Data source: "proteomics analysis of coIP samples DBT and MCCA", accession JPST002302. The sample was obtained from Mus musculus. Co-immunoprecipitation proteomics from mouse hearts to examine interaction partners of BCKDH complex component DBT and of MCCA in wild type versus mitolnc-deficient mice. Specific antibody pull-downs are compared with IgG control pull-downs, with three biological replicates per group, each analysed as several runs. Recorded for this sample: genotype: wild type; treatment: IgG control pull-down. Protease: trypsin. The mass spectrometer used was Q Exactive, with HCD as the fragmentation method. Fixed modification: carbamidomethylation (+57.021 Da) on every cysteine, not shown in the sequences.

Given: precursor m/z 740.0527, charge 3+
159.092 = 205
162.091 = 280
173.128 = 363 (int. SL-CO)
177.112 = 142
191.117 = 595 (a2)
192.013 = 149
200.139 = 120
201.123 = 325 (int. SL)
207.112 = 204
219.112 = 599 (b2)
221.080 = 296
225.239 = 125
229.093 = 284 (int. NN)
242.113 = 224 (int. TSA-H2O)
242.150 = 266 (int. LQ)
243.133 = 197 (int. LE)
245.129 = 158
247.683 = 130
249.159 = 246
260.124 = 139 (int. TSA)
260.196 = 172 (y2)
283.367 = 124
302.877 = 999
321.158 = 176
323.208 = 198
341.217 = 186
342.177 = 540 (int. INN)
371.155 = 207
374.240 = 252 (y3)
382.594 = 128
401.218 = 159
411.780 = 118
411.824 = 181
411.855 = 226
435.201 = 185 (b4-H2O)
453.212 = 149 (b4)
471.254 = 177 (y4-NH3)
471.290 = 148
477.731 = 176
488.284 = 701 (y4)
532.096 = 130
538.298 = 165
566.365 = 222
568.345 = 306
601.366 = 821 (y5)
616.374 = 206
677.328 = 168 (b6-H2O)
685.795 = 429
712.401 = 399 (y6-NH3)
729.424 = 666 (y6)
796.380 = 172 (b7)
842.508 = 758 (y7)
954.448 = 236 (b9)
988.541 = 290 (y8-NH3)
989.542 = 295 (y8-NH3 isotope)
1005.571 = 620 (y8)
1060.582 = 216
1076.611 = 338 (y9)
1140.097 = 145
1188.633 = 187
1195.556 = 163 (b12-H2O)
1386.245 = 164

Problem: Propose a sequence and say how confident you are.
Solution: FAFSLETSASTAYLQINNLK (very strong, 99%)